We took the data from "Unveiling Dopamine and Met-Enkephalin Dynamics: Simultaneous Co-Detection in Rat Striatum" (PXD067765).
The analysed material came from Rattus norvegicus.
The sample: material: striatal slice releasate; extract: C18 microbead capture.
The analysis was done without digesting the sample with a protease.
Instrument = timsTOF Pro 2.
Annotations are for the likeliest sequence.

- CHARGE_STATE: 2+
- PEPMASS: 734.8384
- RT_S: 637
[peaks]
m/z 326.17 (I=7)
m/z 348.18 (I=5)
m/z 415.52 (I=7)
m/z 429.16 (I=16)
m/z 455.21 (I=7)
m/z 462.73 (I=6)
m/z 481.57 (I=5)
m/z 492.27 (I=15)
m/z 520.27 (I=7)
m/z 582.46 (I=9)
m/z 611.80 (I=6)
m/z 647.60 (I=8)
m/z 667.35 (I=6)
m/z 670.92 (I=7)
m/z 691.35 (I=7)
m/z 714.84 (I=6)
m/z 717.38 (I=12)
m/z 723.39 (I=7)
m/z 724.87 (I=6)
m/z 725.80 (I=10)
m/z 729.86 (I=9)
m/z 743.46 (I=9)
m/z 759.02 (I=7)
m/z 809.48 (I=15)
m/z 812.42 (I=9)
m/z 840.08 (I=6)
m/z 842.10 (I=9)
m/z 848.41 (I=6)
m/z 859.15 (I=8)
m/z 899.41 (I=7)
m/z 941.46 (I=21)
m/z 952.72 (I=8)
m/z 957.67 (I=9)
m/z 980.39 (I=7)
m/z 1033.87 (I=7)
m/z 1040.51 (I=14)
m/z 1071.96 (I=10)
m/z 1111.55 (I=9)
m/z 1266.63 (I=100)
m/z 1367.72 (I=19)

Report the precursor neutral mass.
M = (m/z − 1.00728) × 2 = 1467.662 Da.

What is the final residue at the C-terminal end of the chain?
Histidine (H).

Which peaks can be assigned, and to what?
mz,ion
326.17,y3
429.16,b4
455.21,y4
462.73,y8-NH3^2+
667.35,y6-NH3
691.35,y12^2+
812.42,y7
941.46,y8
1040.51,y9
1266.63,y11

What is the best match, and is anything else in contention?
SDPEVEQKTEAVH
Certainty: 0.99

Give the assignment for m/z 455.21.
Assignment for m/z 455.21: y4, i.e. the last 4 residues (EAVH), charge 1+.

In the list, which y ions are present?
y3, y4, y7, y8, y9, y11 and y12.